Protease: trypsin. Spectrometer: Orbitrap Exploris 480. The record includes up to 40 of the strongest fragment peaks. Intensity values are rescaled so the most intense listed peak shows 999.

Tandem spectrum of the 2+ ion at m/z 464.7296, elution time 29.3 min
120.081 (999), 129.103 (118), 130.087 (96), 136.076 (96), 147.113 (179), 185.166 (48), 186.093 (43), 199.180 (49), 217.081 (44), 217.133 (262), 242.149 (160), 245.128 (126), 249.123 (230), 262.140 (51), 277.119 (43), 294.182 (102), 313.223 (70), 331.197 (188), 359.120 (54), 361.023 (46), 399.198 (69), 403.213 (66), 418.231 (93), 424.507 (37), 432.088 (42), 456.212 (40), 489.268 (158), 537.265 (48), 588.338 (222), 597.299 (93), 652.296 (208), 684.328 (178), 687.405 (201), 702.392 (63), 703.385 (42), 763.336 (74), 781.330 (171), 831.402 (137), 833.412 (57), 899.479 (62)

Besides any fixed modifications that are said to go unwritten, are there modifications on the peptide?
Modifications to report: none.

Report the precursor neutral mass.
Taking the proton mass 1.00728 off the m/z and then multiplying by 2 gives 927.445 Da.

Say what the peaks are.
120.081 -> immonium F | 129.103 -> y1-H2O | 130.087 -> y1-NH3 | 147.113 -> y1 | 217.133 -> a2 | 245.128 -> b2 | 262.140 -> y2 | 399.198 -> y3 | 456.212 -> prec-NH3++ | 597.299 -> y5 | 684.328 -> y6 | 831.402 -> y7

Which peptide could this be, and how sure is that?
1. PFSPTHDK (99%)